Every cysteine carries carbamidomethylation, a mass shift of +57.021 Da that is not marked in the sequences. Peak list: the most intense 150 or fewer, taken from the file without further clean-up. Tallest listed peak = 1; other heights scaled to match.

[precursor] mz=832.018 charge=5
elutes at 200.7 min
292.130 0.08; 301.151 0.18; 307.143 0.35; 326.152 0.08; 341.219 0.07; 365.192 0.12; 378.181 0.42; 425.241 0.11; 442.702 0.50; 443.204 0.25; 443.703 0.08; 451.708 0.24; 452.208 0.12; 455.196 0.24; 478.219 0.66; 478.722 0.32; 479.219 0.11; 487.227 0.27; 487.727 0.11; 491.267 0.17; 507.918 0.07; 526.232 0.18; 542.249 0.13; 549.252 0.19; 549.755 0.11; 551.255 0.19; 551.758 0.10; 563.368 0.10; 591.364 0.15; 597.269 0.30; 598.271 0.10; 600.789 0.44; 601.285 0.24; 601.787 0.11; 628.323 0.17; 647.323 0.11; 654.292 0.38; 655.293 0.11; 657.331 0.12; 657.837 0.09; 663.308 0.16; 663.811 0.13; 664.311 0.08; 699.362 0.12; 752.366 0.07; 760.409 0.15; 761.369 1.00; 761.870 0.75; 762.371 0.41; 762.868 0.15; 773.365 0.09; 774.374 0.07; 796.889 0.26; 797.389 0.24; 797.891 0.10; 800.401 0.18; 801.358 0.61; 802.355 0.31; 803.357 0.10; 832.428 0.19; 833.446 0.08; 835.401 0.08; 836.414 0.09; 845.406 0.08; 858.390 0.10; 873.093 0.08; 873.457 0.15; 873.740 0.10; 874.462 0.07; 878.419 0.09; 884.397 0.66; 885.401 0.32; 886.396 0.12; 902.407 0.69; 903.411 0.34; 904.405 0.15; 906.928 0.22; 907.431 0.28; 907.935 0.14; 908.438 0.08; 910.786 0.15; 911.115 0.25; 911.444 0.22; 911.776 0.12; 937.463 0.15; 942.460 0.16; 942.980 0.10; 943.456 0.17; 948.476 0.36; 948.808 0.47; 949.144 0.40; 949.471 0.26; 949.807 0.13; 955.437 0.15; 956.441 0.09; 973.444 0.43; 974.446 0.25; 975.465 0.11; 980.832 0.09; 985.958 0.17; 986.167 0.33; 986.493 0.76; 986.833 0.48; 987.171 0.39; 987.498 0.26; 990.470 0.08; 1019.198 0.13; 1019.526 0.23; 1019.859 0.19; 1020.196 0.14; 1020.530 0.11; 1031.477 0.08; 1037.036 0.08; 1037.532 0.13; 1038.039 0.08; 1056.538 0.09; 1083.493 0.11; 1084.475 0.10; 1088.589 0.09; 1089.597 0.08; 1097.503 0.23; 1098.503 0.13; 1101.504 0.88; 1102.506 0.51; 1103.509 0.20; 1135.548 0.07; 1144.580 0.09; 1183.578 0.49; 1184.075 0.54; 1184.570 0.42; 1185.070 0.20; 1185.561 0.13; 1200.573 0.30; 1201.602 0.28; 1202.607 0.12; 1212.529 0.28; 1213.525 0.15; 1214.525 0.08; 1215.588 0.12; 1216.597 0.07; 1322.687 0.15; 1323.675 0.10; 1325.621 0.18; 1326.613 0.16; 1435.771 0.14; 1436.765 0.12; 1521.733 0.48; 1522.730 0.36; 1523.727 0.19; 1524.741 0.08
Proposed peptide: PPMEAAGFTAQVIILNHPGQISAGYAPVLDCHTAHIACK [99%]
Chemical formula: C184H287N51O53S3; Share of listed intensity explained: 74%; Protein match: Elongation factor 1-alpha 1 (EEF1A1, P68104); Protein positions: 333-371; Protein's organism: Homo sapiens; Residues the ladder does not order: P1-M3, N16-H17, P18-Q20, P27-V28, C38-K39
Ion assignments:
- int(AGY), 292.130
- int(TAQ), 301.151
- y2+, 307.143
- b3+, 326.152
- int(QVI), 341.219
- int(LNH), 365.192
- y3+, 378.181
- int(PVLD), 425.241
- b4+, 455.196
- y4+, 491.267
- y13+++, 507.918
- b5+, 526.232
- y9++, 549.252
- y9++ M+1, 549.755
- b6+, 597.269
- b6+ M+1, 598.271
- y5+, 628.323
- b7+, 654.292
- b7+ M+1, 655.293
- y11++, 663.308
- y11++ M+1, 663.811
- y11++ M+2, 664.311
- y6+, 699.362
- y13-H2O++, 752.366
- y13++, 761.369
- y13++ M+1, 761.870
- y13++ M+2, 762.371
- y13++ M+3, 762.868
- a8+, 773.365
- a8+ M+1, 774.374
- y14++, 796.889
- y14++ M+1, 797.389
- y14++ M+2, 797.891
- y7+, 800.401
- b8+, 801.358
- b8+ M+1, 802.355
- b8+ M+2, 803.357
- y24+++, 873.093
- y15++, 878.419
- b9-H2O+, 884.397
- b9-H2O+ M+1, 885.401
- b9-H2O+ M+2, 886.396
- b9+, 902.407
- b9+ M+1, 903.411
- y16++, 906.928
- y16++ M+1, 907.431
- y16++ M+2, 907.935
- y16++ M+3, 908.438
- y25+++, 910.786
- y25+++ M+1, 911.115
- y25+++ M+2, 911.444
- y25+++ M+3, 911.776
- y8+, 937.463
- y17++, 942.460
- y26+++, 948.476
- y26+++ M+1, 948.808
- y26+++ M+2, 949.144
- y26+++ M+3, 949.471
- b10-H2O+, 955.437
- b10-H2O+ M+1, 956.441
- b10+, 973.444
- b10+ M+1, 974.446
- y18++, 985.958
- y27+++, 986.167
- y27+++ M+1, 986.493
- y27+++ M+2, 986.833
- y27+++ M+3, 987.171
- y28+++, 1019.198
- y28+++ M+1, 1019.526
- y28+++ M+2, 1019.859
- y28+++ M+3, 1020.196
- b20++, 1037.036
- b20++ M+1, 1037.532
- b20++ M+2, 1038.039
- b11-H2O+, 1083.493
- b11-NH3+, 1084.475
- y9+, 1097.503
- y9+ M+1, 1098.503
- b11+, 1101.504
- b11+ M+1, 1102.506
- b11+ M+2, 1103.509
- y22++, 1183.578
- y22++ M+1, 1184.075
- y22++ M+2, 1184.570
- y22++ M+3, 1185.070
- b12+, 1200.573
- y10+, 1212.529
- y10+ M+1, 1213.525
- y10+ M+2, 1214.525
- y11+, 1325.621
- y11+ M+1, 1326.613
- y13+, 1521.733
- y13+ M+1, 1522.730
- y13+ M+2, 1523.727
- y13+ M+3, 1524.741

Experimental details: Organism(s): Homo sapiens. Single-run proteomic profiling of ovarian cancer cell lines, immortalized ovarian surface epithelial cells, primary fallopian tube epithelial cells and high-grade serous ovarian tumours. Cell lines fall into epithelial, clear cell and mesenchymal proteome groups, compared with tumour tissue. Recorded for this sample: material: cell line; strain: JHOS4. Fragmentation by HCD.